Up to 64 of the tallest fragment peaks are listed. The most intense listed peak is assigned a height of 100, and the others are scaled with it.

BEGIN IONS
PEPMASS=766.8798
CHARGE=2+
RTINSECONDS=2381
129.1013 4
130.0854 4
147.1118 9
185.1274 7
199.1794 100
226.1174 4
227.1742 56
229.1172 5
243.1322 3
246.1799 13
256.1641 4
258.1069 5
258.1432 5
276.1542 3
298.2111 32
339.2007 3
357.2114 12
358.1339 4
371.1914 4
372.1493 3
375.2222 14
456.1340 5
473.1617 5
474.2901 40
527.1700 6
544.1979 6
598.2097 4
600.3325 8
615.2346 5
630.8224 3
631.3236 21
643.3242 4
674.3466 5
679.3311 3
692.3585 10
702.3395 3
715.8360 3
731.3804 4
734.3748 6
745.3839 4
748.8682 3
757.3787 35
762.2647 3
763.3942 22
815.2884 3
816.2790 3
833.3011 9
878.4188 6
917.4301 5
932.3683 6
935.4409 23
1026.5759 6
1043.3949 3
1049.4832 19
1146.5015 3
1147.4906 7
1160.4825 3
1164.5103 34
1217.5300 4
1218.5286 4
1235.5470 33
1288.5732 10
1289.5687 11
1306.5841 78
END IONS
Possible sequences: {"IIAADNGDAW[Dioxidation]VEVK": 0.90}
PTMs: dioxidation on W10; Calculated mass: 1531.7518 Da; Share of listed intensity explained: 77%; Cleavages seen: 12 of 13; Neutral mass: 1531.745 Da; Order not shown by the fragments: none
What each peak is:
y1-H2O: 129.1013
y1-NH3: 130.0854
y1: 147.1118
internal IA: 185.1274
a2: 199.1794
b2: 227.1742
internal VE: 229.1172
y2: 246.1799
internal IAA: 256.1641
internal AAD: 258.1069
b3: 298.2111
y3-H2O: 357.2114
internal ADNG: 358.1339
internal IAAD: 371.1914
internal AADN: 372.1493
y3: 375.2222
y4: 474.2901
y5-H2O: 674.3466
y5: 692.3585
y6-H2O: 745.3839
y6: 763.3942
y7: 878.4188
y8-H2O: 917.4301
y8: 935.4409
y9: 1049.4832
y10-H2O: 1146.5015
y10-NH3: 1147.4906
y10: 1164.5103
y11-H2O: 1217.5300
y11-NH3: 1218.5286
y11: 1235.5470
y12-H2O: 1288.5732
y12-NH3: 1289.5687
y12: 1306.5841

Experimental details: The proteins had been digested by trypsin. MS instrument: Orbitrap Fusion Lumos | fragmentation: HCD.